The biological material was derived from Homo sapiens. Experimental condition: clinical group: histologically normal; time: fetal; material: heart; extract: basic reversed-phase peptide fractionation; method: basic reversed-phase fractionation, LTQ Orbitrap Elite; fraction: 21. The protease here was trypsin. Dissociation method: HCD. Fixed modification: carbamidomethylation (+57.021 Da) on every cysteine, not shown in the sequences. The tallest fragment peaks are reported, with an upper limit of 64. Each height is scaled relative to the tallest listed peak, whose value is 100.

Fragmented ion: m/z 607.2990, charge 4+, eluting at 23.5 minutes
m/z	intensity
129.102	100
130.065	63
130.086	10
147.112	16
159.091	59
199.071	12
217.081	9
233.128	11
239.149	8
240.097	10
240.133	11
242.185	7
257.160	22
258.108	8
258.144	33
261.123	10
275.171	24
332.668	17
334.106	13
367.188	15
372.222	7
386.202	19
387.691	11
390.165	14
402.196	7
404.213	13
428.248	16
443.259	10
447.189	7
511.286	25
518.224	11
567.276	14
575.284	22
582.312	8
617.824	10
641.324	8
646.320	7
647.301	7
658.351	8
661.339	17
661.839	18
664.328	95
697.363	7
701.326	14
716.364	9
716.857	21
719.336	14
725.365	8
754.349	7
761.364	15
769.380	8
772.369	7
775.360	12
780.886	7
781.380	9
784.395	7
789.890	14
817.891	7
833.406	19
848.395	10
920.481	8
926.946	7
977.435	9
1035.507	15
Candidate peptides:
1) KLGEM(ox)WSEQSAKDKQPYEQK (prob. 0.99)
Elemental formula: C105H164N28O36S
Precursor mass error: +3.5 ppm
Matched intensity: 83%
Cleavages seen: 16 of 19
From protein: High mobility group protein B2 (HMGB2, P26583)
Location: 128-147
Observed mass: 2425.167 Da
Labelled peaks:
129.102	100	y1-H2O
130.065	63	unassigned
130.086	10	y1-NH3
147.112	16	y1
159.091	59	immonium W
199.071	12	internal SE-H2O
217.081	9	internal SE
233.128	11	internal PY-CO
239.149	8	unassigned
240.097	10	internal EQ-H2O
240.133	11	unassigned
242.185	7	b2
257.160	22	y2-H2O
258.108	8	internal EQ
258.144	33	y2-NH3
261.123	10	internal PY
275.171	24	y2
332.668	17	y5^2
334.106	13	internal GEM(ox)
367.188	15	unassigned
372.222	7	internal KDK
386.202	19	y3-H2O
387.691	11	y6-H2O^2
390.165	14	internal PYE
402.196	7	internal SAKD
404.213	13	y3
428.248	16	b4
443.259	10	internal AKDK
447.189	7	internal LGEM(ox)
511.286	25	b5-CH4SO
518.224	11	internal QPYE
567.276	14	y4
575.284	22	b5
582.312	8	unassigned
617.824	10	y10^2
641.324	8	unassigned
646.320	7	y5-H2O
647.301	7	y5-NH3
658.351	8	unassigned
661.339	17	y11^2
661.839	18	y11^2 iso1
664.328	95	y5
697.363	7	b6-CH4SO
701.326	14	unassigned
716.364	9	y12-H2O^2
716.857	21	y12-NH3^2
719.336	14	unassigned
725.365	8	y12^2
754.349	7	unassigned
761.364	15	b6
769.380	8	unassigned
772.369	7	unassigned
775.360	12	y6-NH3
780.886	7	y13-H2O^2
781.380	9	y13-NH3^2
784.395	7	b7-CH4SO
789.890	14	y13^2
817.891	7	b14^2
833.406	19	y14^2
848.395	10	b7
920.481	8	y7
926.946	7	unassigned
977.435	9	b8
1035.507	15	y8